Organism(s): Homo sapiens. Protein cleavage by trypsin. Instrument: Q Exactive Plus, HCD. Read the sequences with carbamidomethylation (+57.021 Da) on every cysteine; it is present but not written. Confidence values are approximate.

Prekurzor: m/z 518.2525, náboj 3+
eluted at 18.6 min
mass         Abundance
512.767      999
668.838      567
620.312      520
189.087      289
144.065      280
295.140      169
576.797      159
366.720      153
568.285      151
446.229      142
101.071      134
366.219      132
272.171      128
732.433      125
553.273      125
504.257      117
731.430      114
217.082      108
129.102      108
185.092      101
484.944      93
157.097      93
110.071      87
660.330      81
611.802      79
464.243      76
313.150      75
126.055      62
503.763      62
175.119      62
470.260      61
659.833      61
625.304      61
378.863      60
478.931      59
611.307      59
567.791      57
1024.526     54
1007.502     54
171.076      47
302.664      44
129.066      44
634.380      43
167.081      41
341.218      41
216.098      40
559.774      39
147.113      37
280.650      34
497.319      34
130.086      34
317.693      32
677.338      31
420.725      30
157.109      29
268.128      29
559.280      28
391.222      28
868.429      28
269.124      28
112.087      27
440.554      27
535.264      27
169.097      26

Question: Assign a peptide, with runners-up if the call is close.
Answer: DTPSQPSSTSHRPR
Match probability: 0.99
Runners-up: -

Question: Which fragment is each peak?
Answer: 175.119 y1, 272.171 y2, 420.725 y7++, 464.243 y8++, 1024.526 y9, 512.767 y9++, 576.797 y10++, 620.312 y11++, 668.838 y12++, 446.229 y12+++, 217.082 b2, 157.109 y1-H2O, 1007.502 y9-NH3, 503.763 y9-H2O++, 504.257 y9-NH3++, 567.791 y10-H2O++, 568.285 y10-NH3++, 611.307 y11-H2O++, 611.802 y11-NH3++, 659.833 y12-H2O++, 660.330 y12-NH3++, 189.087 a2, 157.097 int. PS-CO, 167.081 int. PS-H2O, 185.092 int. PS, 216.098 int. SQ, 295.140 int. PSQ-H2O, 313.150 int. PSQ, 391.222 int. HRP, 101.071 Imm-Q, 110.071 Imm-H, 112.087 Imm-R-NH3